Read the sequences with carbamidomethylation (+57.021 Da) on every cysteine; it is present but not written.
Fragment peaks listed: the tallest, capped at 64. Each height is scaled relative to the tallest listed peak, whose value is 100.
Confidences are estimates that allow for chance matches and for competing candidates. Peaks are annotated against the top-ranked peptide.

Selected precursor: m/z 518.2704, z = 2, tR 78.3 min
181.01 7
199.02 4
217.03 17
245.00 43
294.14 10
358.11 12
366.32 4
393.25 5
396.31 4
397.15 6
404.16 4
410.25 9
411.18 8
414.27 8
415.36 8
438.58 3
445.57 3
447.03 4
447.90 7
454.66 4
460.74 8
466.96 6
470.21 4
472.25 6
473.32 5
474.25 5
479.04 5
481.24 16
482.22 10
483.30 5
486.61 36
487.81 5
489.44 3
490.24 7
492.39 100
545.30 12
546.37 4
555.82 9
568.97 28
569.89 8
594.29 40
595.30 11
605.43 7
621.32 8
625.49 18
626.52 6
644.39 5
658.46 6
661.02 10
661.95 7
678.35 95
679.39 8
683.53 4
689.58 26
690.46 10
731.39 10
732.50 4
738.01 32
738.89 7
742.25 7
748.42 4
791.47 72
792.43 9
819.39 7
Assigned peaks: 217.03: a2 | 245.00: b2 | 294.14: y2 | 358.11: b3 | 393.25: y3 | 397.15: b4-18 | 460.74: y8^2+ | 621.32: y5 | 678.35: y6 | 679.39: y6 isotope | 742.25: b7 | 791.47: y7 | 792.43: y7 isotope
Peptide candidates:
1. DELGDIVFK (near certain, 98%)
Modifications: none
Calculated monoisotopic mass: 1034.5284 Da
Share of listed intensity explained: 35%
Bonds covered: 6 of 8
Protein: Uncharacterized protein (mhp279, Q601C3)
Position in protein: 256-264
Organism: Mesomycoplasma hyopneumoniae
Measured neutral mass: 1034.526 Da

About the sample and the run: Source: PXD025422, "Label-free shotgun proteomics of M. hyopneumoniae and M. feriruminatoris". Species in the dataset: Mesomycoplasma hyopneumoniae 232 and Mycoplasma feriruminatoris. The peptides result from digestion with trypsin. The measurements used LTQ Orbitrap Velos as the mass spectrometer and CID for fragmentation. Fragment m/z values are accurate only to about 0.5.